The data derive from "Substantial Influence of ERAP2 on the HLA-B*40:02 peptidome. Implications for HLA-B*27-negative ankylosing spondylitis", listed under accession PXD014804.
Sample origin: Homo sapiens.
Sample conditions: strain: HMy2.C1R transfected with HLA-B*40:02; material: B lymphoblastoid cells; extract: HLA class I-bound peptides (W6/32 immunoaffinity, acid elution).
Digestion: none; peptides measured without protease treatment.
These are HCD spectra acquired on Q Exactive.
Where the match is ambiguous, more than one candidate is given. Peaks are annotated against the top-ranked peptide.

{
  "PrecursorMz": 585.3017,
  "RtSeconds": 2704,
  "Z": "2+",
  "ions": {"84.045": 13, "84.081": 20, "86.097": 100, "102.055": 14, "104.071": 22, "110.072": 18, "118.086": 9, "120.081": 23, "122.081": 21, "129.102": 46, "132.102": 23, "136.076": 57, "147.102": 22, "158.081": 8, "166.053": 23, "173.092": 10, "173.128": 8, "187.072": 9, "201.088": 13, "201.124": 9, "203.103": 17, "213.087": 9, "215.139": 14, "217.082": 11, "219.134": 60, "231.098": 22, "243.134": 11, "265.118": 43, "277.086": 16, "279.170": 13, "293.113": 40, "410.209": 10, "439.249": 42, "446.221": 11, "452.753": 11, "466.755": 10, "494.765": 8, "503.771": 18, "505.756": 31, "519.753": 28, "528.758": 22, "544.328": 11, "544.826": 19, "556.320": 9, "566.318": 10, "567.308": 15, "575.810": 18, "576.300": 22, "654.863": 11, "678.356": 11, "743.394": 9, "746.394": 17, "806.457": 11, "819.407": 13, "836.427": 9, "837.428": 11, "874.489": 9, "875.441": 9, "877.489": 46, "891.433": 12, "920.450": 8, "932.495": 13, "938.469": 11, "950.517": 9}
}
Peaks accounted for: imm. E-H2O (84.045), imm. K-NH3 (84.081), imm. L/I (86.097), imm. E (102.055), imm. F (120.081), y1+ (132.102), imm. Y (136.076), int EA-CO (173.092), int EA (201.088), a2+ (265.118), y2+ (279.170), b2+ (293.113), y7++ (439.249), b7++ (446.221), y8-H2O++ (494.765), y8++ (503.771), b8++ (519.753), parent-H2O++ (576.300), y5+ (678.356), y6+ (806.457), y7+ (877.489), b7+ (891.433)
Putative IDs:
#1 YEAKRNEFL 0.99
Mass error: +1.0 ppm; Share of listed intensity explained: 47%; Bond coverage: 6 of 8; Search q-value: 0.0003; Stretches of unproven order: R5-E7